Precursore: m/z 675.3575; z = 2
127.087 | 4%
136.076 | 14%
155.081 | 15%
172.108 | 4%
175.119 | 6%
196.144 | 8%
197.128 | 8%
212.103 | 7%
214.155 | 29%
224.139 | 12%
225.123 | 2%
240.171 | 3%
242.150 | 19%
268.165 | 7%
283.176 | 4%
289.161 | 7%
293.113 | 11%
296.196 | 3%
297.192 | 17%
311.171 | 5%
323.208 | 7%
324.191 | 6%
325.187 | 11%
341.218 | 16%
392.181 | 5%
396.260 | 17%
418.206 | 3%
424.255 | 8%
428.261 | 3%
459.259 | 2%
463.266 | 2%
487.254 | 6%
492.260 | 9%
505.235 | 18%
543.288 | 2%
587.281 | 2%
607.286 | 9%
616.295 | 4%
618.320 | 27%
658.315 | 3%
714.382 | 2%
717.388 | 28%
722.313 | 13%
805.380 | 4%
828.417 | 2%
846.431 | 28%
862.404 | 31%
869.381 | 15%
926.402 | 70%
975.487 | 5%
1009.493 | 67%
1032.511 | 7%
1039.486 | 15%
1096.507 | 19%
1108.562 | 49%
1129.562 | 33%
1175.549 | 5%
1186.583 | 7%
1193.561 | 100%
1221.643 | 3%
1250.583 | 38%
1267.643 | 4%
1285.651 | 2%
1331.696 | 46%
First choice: QLVYEVISENR - 99%
Calculated mass: 1348.6987 Da | Explained intensity: 38% | Bonds covered: 10 of 10 | Residues whose order the peaks leave open: none
Fragment ions:
127.087 | 4% [?]
136.076 | 14% [Imm-Y]
155.081 | 15% [?]
172.108 | 4% [?]
175.119 | 6% [y1]
196.144 | 8% [?]
197.128 | 8% [?]
212.103 | 7% [?]
214.155 | 29% [a2]
224.139 | 12% [b2-H2O]
225.123 | 2% [b2-NH3]
240.171 | 3% [?]
242.150 | 19% [b2]
268.165 | 7% [?]
283.176 | 4% [?]
289.161 | 7% [y2]
293.113 | 11% [?]
296.196 | 3% [?]
297.192 | 17% [?]
311.171 | 5% [?]
323.208 | 7% [b3-H2O]
324.191 | 6% [b3-NH3]
325.187 | 11% [?]
341.218 | 16% [b3]
392.181 | 5% [int. VYE]
396.260 | 17% [?]
418.206 | 3% [y3]
424.255 | 8% [?]
428.261 | 3% [?]
459.259 | 2% [?]
463.266 | 2% [?]
487.254 | 6% [b4-NH3]
492.260 | 9% [?]
505.235 | 18% [y4]
543.288 | 2% [?]
587.281 | 2% [?]
607.286 | 9% [?]
616.295 | 4% [b5-NH3]
618.320 | 27% [y5]
658.315 | 3% [?]
714.382 | 2% [b6-H2O]
717.388 | 28% [y6]
722.313 | 13% [?]
805.380 | 4% [?]
828.417 | 2% [y7-H2O]
846.431 | 28% [y7]
862.404 | 31% [?]
869.381 | 15% [?]
926.402 | 70% [?]
975.487 | 5% [?]
1009.493 | 67% [y8]
1032.511 | 7% [?]
1039.486 | 15% [?]
1096.507 | 19% [?]
1108.562 | 49% [y9]
1129.562 | 33% [?]
1175.549 | 5% [?]
1186.583 | 7% [?]
1193.561 | 100% [?]
1221.643 | 3% [y10]
1250.583 | 38% [?]
1267.643 | 4% [?]
1285.651 | 2% [?]
1331.696 | 46% [?]

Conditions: The sample was obtained from Nicotiana benthamiana. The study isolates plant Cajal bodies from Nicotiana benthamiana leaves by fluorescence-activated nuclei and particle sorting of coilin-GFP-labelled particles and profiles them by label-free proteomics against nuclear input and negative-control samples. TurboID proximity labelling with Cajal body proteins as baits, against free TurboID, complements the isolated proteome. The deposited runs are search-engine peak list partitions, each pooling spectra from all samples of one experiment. Experimental condition: material: leaf nuclear fractions and isolated Cajal bodies; extract: fluorescence-activated sorted nuclei and particles, crosslink reversed; method: label-free, Orbitrap Exploris 480, top20 HCD; pooled peak list. For digestion, trypsin was used. Multiply charged fragments may be listed at their singly charged m/z, since the data were charge-deconvoluted.